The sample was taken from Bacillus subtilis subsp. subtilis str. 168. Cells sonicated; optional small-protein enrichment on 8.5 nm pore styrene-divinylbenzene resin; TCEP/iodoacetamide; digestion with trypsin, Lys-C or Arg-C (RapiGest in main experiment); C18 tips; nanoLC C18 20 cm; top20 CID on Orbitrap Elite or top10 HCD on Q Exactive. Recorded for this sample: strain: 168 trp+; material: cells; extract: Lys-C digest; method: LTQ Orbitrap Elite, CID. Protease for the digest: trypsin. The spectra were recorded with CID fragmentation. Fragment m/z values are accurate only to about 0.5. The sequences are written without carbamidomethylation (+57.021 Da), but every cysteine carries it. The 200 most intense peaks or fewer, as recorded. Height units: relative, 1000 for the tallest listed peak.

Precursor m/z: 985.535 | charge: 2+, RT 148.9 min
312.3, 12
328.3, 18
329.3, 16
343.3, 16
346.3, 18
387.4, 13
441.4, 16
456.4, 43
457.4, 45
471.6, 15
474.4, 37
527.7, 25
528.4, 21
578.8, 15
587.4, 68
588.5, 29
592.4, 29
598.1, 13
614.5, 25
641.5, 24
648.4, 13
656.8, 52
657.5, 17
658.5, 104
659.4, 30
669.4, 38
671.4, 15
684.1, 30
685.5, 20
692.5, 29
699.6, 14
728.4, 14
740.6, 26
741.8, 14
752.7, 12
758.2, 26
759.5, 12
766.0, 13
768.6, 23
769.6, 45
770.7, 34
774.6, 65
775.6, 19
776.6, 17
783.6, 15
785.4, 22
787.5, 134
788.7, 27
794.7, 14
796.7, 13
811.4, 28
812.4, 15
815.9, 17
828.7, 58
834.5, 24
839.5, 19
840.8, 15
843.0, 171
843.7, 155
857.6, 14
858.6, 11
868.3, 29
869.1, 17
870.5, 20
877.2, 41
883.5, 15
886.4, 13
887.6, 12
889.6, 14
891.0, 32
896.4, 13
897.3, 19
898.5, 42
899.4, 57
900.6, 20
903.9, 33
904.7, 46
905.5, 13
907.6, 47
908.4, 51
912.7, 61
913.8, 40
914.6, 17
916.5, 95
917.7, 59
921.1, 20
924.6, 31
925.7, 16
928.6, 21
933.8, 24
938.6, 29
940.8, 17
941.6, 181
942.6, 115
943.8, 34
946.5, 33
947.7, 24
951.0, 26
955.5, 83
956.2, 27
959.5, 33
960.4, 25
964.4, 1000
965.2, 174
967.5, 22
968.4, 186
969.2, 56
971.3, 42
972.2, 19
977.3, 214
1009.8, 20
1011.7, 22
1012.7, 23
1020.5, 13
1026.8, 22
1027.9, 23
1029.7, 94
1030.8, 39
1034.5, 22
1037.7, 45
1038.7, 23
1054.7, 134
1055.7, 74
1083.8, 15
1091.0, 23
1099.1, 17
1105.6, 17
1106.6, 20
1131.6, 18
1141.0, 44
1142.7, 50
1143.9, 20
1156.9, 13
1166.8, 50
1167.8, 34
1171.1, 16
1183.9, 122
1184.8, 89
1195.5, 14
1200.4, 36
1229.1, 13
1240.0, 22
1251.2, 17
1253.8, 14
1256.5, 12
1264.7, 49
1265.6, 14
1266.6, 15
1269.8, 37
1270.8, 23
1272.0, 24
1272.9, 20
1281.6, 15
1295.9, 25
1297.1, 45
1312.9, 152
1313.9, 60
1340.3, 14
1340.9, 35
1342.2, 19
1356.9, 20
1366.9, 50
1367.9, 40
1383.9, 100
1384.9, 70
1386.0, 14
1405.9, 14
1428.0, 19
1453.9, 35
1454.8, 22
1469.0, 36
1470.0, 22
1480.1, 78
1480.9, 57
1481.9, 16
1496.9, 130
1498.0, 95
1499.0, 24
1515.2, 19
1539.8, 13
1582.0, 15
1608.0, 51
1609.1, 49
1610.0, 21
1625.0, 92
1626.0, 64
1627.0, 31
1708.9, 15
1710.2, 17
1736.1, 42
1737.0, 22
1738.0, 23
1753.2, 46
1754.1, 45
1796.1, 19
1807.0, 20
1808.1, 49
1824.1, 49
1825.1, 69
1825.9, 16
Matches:
#1 [+43.0058]-IEGLSREILEEALQQAK | 90%
Modifications: carbamylation on the N-terminus; Chemical formula: C84H144N24O30; Share of listed intensity explained: 37%; Bonds covered: 10 of 16; Source protein: Polyribonucleotide nucleotidyltransferase (pnp, P50849); Taxon: Bacillus subtilis
Ion assignments:
| m/z | ion |
|---|---|
| 457.4 | y4-NH3 |
| 474.4 | y4 |
| 641.5 | y6-NH3 |
| 658.5 | y6 |
| 659.4 | y6 isotope |
| 769.6 | y7-H2O |
| 787.5 | y7 |
| 788.7 | y7 isotope |
| 811.4 | b7-NH3 |
| 812.4 | b7-NH3 isotope |
| 828.7 | b7 |
| 843.0 | y15^2+ |
| 916.5 | y8 |
| 917.7 | y8 isotope |
| 924.6 | b8-NH3 |
| 925.7 | b8-NH3 isotope |
| 941.6 | b8 |
| 942.6 | b8 isotope |
| 1011.7 | y9-H2O |
| 1012.7 | y9-NH3 |
| 1026.8 | a9 |
| 1029.7 | y9 |
| 1030.8 | y9 isotope |
| 1037.7 | b9-NH3 |
| 1038.7 | b9-NH3 isotope |
| 1054.7 | b9 |
| 1055.7 | b9 isotope |
| 1142.7 | y10 |
| 1143.9 | y10 isotope |
| 1166.8 | b10-NH3 |
| 1167.8 | b10-NH3 isotope |
| 1183.9 | b10 |
| 1184.8 | b10 isotope |
| 1295.9 | b11-NH3 |
| 1312.9 | b11 |
| 1313.9 | b11 isotope |
| 1366.9 | b12-NH3 |
| 1367.9 | b12-NH3 isotope |
| 1383.9 | b12 |
| 1384.9 | b12 isotope |
| 1496.9 | b13 |
| 1498.0 | b13 isotope |
| 1608.0 | b14-NH3 |
| 1609.1 | b14-NH3 isotope |
| 1625.0 | b14 |
| 1626.0 | b14 isotope |
| 1736.1 | b15-NH3 |
| 1737.0 | b15-NH3 isotope |
| 1824.1 | b16 |